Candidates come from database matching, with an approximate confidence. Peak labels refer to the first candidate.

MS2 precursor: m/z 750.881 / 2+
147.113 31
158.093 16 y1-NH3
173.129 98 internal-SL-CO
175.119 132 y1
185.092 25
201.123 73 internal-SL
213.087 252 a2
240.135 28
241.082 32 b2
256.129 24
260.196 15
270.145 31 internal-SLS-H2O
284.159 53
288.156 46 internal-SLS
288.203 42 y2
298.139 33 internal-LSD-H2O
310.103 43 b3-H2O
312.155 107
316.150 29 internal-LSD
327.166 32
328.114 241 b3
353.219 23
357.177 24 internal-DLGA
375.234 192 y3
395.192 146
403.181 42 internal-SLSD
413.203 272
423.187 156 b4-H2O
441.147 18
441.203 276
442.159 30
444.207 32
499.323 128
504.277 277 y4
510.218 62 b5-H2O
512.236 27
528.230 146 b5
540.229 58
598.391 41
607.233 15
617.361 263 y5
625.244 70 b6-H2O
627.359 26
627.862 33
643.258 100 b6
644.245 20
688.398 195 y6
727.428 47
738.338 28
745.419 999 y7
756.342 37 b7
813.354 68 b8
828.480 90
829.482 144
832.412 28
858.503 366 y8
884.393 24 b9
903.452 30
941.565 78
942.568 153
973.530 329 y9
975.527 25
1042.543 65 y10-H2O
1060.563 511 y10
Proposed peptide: [-17.0265]-QESLSDLGAIESLR
Certainty: secure, 99%
Theoretical neutral mass: 1499.7468 Da
Explained intensity: 71%
Bonds covered: 12 of 13
Protein's organism: Homo sapiens
Observed mass: 1499.747 Da

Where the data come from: Organism: Homo sapiens. Recorded for this sample: run type: fraction series; strain: Hep3B; material: cells; health: hepatocellular carcinoma; method: Q Exactive, data-dependent LC-MS/MS; fraction: fraction 2. The fragmentation method was HCD.